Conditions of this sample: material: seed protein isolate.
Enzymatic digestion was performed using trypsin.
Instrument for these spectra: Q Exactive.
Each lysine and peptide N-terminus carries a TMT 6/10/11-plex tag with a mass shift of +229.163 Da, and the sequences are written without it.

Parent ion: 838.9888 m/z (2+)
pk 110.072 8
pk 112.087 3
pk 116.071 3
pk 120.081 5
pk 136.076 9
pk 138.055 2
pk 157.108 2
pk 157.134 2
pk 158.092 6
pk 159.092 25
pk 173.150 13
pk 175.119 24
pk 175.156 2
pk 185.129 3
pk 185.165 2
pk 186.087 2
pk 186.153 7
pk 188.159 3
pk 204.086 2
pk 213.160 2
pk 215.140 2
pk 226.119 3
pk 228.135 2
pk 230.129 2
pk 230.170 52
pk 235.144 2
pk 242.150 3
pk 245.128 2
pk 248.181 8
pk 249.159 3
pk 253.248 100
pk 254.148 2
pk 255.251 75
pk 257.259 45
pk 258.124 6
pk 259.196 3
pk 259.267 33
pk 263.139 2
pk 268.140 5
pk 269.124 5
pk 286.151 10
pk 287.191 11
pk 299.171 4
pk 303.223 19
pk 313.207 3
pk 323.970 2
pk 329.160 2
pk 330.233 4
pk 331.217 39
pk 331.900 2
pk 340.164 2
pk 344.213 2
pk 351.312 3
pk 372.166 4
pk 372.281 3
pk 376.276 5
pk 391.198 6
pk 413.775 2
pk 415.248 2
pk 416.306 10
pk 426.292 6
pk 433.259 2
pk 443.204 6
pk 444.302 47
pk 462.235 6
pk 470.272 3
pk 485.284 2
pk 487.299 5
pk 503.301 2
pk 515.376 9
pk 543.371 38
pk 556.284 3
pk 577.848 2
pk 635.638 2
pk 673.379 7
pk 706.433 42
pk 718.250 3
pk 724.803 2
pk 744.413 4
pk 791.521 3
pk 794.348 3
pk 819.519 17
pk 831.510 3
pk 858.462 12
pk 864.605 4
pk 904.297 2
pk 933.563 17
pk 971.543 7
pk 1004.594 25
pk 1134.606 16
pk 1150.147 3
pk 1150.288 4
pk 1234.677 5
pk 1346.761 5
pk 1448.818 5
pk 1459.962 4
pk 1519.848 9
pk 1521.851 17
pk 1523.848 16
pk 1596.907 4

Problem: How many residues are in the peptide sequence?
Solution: The peptide has 12 residues.

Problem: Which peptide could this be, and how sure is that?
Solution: TLVYINAWAIQR
Probability correct: 0.99

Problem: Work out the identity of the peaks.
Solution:
- 112.087: immonium R-NH3
- 136.076: immonium Y
- 157.108: y_1-H2O
- 157.134: int(AI-CO)
- 158.092: y_1-NH3
- 159.092: immonium W
- 175.119: y_1
- 185.129: int(AI)
- 185.165: int(LV-CO)
- 186.087: int(NA)
- 213.160: int(LV)
- 228.135: int(IN)
- 230.129: int(AW-CO)
- 230.170: cleaved tag
- 235.144: int(VY-CO)
- 242.150: int(IQ)
- 258.124: int(AW)
- 263.139: int(VY)
- 286.151: y_2-NH3
- 299.171: int(INA)
- 303.223: a_1
- 329.160: int(AWA)
- 331.217: b_1
- 372.166: int(NAW)
- 391.198: int(YIN)
- 416.306: a_2
- 426.292: b_2-H2O
- 443.204: int(NAWA)
- 444.302: b_2
- 462.235: int(YINA)
- 470.272: y_4-NH3
- 487.299: y_4
- 515.376: a_3
- 543.371: b_3
- 673.379: y_5
- 706.433: b_4
- 744.413: y_6
- 791.521: a_5
- 819.519: b_5
- 858.462: y_7
- 933.563: b_6
- 971.543: y_8
- 1004.594: b_7
- 1134.606: y_9
- 1346.761: y_11

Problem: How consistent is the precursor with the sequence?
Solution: Using the theoretical m/z of 838.9879, one obtains an error of +1.1 ppm.

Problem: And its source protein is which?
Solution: Cytochrome P450 71A1 (KIW84_053466, A0A9D4WSV0, Pisum sativum), residues 327 to 338.